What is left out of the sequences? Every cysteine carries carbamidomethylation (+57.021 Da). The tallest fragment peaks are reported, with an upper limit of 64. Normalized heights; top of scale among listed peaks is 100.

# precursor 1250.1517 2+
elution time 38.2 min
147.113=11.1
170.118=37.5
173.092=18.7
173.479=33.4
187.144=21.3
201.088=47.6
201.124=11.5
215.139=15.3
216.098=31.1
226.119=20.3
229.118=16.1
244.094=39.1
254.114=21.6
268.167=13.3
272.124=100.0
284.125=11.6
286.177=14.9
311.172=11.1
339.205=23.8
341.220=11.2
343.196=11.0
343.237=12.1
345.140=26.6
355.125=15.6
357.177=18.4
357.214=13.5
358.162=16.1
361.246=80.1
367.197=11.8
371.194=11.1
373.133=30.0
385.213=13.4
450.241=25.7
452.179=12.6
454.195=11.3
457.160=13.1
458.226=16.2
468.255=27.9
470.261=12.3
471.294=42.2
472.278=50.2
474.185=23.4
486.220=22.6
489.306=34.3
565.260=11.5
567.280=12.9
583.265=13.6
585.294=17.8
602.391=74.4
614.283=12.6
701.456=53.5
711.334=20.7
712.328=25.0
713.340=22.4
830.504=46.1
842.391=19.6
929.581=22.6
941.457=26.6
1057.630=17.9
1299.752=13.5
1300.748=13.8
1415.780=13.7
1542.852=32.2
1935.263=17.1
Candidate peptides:
1. EAALTNEEVGADLEQVEVLQK(hib)K | fair
2. EAALTNEEVGADLEQVEVLQKK(hib) | speculative
Protein's organism: Mus musculus
Precursor neutral mass: 2498.289 Da
Ions assigned, taking the likeliest candidate:
  147.11 y1
  361.25 y2
  489.31 y3
  602.39 y4
  701.46 y5
  830.50 y6
  929.58 y7
  1057.63 y8
  1299.75 y10
  1542.85 y13
  201.09 b2
  272.12 b3
  385.21 b4
  343.24 y2-18
  471.29 y3-18
  472.28 y3-17
  254.11 b3-18
  367.20 b4-18
  583.27 b6-17
  711.33 b7-18
  712.33 b7-17
  173.09 a2
  357.21 a4
  187.14 internal LT-28
  201.12 internal EV-28
  215.14 internal LT
  216.10 internal TN
  229.12 internal EV
  244.09 internal NE
  268.17 internal ALT-18
  286.18 internal ALT
  341.22 internal VLQ
  343.20 internal QK(hib)
  345.14 internal TNE
  357.18 internal EQV
  358.16 internal EEV
  371.19 internal LEQ
  458.23 internal LTNE
  470.26 internal LEQV
  474.19 internal TNEE
  486.22 internal DLEQ
  1300.75 y10+i

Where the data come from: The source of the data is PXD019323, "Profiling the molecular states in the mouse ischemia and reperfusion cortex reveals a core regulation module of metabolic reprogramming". Taxonomy: Mus musculus. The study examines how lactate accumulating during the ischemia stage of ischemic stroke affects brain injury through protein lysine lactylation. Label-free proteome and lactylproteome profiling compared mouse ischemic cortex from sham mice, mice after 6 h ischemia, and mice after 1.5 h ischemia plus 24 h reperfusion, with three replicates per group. Enzymatic digestion was performed using trypsin. Mass spectrometer Q Exactive Plus, fragmentation HCD.